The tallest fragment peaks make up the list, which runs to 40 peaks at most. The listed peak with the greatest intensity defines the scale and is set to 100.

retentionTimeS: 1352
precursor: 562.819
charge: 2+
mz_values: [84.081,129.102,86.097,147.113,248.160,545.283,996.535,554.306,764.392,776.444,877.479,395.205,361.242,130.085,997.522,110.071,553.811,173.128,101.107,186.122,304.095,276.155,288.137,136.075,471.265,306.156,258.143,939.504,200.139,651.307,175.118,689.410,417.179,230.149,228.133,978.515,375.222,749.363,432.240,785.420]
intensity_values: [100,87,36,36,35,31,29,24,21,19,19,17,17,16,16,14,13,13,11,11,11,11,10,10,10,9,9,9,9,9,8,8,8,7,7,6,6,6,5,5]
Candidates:
- KGYSGTGILTK, 99%
Modifications: none
Molecular formula: C50H85N13O16
Neutral mass: 1123.623 Da
Residues the ladder does not order: G5-G7
Assigned peaks:
84.08,immonium K-17
129.10,y1-18
86.10,immonium L/I
147.11,y1
248.16,y2
996.54,y10
554.31,precursor-17^2
764.39,b8
776.44,y8
877.48,b9
361.24,y3
130.09,y1-17
553.81,precursor-18^2
101.11,a1
186.12,b2
136.08,immonium Y
939.50,y9
651.31,b7
689.41,y7
230.15,y2-18
978.52,b10

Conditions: The sample was taken from Maribacter sp. MAR_2009_72. Enzyme used for proteolysis: trypsin. For these measurements the instrument was Q Exactive HF and fragmentation was done by HCD.